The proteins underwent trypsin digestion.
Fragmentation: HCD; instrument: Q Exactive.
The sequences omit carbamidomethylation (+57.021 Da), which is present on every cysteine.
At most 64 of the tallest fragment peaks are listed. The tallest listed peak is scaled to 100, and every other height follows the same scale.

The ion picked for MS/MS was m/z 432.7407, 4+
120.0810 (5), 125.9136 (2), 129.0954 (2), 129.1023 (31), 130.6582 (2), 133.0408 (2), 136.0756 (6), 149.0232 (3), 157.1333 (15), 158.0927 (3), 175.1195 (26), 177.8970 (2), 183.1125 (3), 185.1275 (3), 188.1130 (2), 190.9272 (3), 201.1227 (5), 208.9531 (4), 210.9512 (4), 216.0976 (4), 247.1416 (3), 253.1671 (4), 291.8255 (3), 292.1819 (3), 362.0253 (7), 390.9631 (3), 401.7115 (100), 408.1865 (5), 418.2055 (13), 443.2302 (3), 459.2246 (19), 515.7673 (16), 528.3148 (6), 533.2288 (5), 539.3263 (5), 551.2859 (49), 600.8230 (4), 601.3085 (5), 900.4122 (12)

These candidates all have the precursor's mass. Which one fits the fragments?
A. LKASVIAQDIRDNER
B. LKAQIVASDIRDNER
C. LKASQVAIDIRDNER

Choice C (LKASQVAIDIRDNER). Matching the b and y ions to the spectrum gives 5 for A, 5 for B and 9 for C.

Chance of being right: 0.99
Labelled peaks: AI-CO internal = 157.13, y1-NH3 = 158.09, y1 = 175.12, AI internal = 185.13, SQ internal = 216.10, y6 2+ = 401.71, y3 = 418.21, y7 2+ = 459.22, y8 2+ = 515.77, b5 = 528.31, y4 = 533.23, y9 2+ = 551.29, y10 2+ = 600.82, y7-NH3 = 900.41